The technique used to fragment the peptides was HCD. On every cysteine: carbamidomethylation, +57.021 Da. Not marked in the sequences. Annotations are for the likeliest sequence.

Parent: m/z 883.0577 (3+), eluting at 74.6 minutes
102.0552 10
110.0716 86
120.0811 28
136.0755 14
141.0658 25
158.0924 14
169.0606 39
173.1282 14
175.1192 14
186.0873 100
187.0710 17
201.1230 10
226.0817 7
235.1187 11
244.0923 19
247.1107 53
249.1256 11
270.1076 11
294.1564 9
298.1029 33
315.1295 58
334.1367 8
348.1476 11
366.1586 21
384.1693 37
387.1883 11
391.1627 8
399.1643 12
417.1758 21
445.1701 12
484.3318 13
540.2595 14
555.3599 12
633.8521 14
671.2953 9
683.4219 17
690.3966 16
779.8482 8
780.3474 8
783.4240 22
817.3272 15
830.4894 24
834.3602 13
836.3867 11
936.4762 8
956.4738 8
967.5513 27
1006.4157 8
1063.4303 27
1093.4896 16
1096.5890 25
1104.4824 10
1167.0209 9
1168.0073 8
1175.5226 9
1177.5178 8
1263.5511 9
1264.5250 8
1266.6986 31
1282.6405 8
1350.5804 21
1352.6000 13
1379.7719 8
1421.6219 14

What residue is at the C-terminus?
M = methionine.

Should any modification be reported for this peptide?
The answer is no.

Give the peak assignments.
y2 +PM at 247.1107 | y3 +H at 384.1693 | y5 +GV at 540.2595 | y6 +M at 671.2953 | y7 +Y at 834.3602 | y9 +GD at 1006.4157 | y10 +G at 1063.4303 | y12 +SL at 1263.5511 | y13 +S at 1350.5804 | y14 +A at 1421.6219 | y15++ +H at 779.8482 | y21++ at 1093.4896 | y22++ +F at 1167.0209 | b2 +AN at 186.0873 | b3 +E at 315.1295 | y3-H2O at 366.1586 | b2-NH3 at 169.0606 | b3-NH3 at 298.1029 | b4-NH3 at 445.1701 | a2 at 158.0924 | int. GE at 187.0710 | int. NE-H2O at 226.0817 | int. HP at 235.1187 | int. NE at 244.0923 | int. GVH at 294.1564 | int. EFG at 334.1367 | int. NEF at 391.1627 | Imm-E at 102.0552 | Imm-H at 110.0716 | Imm-F at 120.0811 | Imm-Y at 136.0755 | y15++ isotope at 780.3474

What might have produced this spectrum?
ANEFGEVDLNHASSLGGDYMGVHPM (0.99)
Further peaks fit a co-eluting peptide: SLGELGLEHFQAPLVR (2+, m/z 883.49): y1 at 175.1192 | b2 at 201.1230 | b4 at 387.1883 | y5 at 555.3599 | y6 at 683.4219 | y7 at 830.4894 | b9 at 936.4762 | y8 at 967.5513 | y9 at 1096.5890 | y11 at 1266.6986 | b12 at 1282.6405 | y12 at 1379.7719